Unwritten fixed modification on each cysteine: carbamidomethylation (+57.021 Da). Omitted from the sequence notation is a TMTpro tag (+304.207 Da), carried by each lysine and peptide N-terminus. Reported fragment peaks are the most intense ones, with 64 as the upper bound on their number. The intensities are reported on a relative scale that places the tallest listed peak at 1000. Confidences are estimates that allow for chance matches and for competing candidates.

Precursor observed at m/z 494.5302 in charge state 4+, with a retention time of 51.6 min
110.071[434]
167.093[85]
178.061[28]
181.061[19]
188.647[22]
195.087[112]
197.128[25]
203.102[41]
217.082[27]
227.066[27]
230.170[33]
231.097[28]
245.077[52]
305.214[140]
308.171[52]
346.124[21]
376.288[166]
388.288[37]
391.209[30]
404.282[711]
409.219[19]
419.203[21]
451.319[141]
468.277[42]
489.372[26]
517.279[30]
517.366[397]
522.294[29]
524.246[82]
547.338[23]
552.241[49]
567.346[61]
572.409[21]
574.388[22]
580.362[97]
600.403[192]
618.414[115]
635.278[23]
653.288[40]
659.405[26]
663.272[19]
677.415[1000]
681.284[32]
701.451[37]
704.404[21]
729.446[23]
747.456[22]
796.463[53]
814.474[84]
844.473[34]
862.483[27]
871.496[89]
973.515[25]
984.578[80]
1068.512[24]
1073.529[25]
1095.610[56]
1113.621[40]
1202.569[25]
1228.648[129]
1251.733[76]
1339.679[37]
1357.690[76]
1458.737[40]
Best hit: VLTEDELGHPEK - confident, 99%
PTMs: only the fixed ones | Molecular formula: C75[13C]14H145N17[15N]4O28 | Theoretical neutral mass: 1974.0919 Da | Mass error: -0.1 ppm | Explained intensity: 84% | Bond coverage: 11 of 11 | Precursor neutral mass: 1974.092 Da | Order not shown by the fragments: none
Assignments: 110.07 is Imm-H | 167.09 is int. GH-CO | 195.09 is int. GH | 203.10 is int. TE-CO | 217.08 is int. ED-CO | 227.07 is int. ED-H2O | 231.10 is int. TE | 245.08 is int. ED | 305.21 is tag ion | 308.17 is int. LGH | 346.12 is int. TED | 376.29 is a1 | 404.28 is b1 | 451.32 is y1 | 489.37 is a2 | 517.37 is b2 | 580.36 is y2 | 600.40 is b3-H2O | 618.41 is b3 | 659.41 is y3-H2O | 677.42 is y3 | 729.45 is b4-H2O | 747.46 is b4 | 796.46 is y4-H2O | 814.47 is y4 | 844.47 is b5-H2O | 862.48 is b5 | 871.50 is y5 | 973.52 is b6-H2O | 984.58 is y6 | 1095.61 is y7-H2O | 1113.62 is y7 | 1228.65 is y8 | 1339.68 is y9-H2O | 1357.69 is y9 | 1458.74 is y10

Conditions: This one is from Rattus norvegicus. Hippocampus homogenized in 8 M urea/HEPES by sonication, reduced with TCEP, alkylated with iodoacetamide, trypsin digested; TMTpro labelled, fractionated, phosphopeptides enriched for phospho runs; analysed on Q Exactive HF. Recorded for this sample: material: hippocampus; time: young adult (8 weeks old at start); tmt mix: ethanol gavage and water gavage rats; fraction: 17. The digest was prepared with trypsin. Note that the instrument was Q Exactive HF.